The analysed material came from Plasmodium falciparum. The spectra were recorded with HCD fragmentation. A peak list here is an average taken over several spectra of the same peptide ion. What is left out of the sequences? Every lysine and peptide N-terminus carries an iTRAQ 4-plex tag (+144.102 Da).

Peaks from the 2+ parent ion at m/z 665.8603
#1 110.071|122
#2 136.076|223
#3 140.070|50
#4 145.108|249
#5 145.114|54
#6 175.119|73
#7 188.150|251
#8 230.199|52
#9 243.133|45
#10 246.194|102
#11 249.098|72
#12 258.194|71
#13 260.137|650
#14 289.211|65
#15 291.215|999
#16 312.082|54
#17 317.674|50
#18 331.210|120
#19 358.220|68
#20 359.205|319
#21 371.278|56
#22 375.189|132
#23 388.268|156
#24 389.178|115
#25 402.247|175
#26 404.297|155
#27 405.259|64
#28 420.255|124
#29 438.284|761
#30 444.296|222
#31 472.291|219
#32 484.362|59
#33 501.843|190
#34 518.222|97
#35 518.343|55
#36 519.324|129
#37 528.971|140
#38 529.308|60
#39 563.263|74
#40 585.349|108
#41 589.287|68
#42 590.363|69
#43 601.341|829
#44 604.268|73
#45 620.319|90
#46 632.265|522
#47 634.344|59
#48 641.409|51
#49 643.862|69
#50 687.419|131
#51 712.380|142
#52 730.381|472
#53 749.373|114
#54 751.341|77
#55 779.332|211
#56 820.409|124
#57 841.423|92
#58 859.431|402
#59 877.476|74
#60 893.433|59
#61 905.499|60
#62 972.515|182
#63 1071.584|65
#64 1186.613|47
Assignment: DVIEEYFK
Confidence: confident, 99%
Alternative assignments: none found
Molecular formula: C57[13C]6H95N11[15N]2O18; Calculated mass: 1329.7060 Da; Bond coverage: 6 of 7; Order taken from the database: none
Assigned peaks: 291.215 [y1] | 438.284 [y2] | 260.137 [b1] | 730.381 [b5] | 859.431 [y5] | 359.205 [b2] | 145.108 [cleaved tag] | 136.076 [imm. Y] | 444.296 [a3] | 472.291 [b3] | 972.515 [y6] | 712.380 [y4-18] | 331.210 [a2] | 841.423 [y5-18] | 1071.584 [y7] | 893.433 [b6] | 243.133 [internal IE]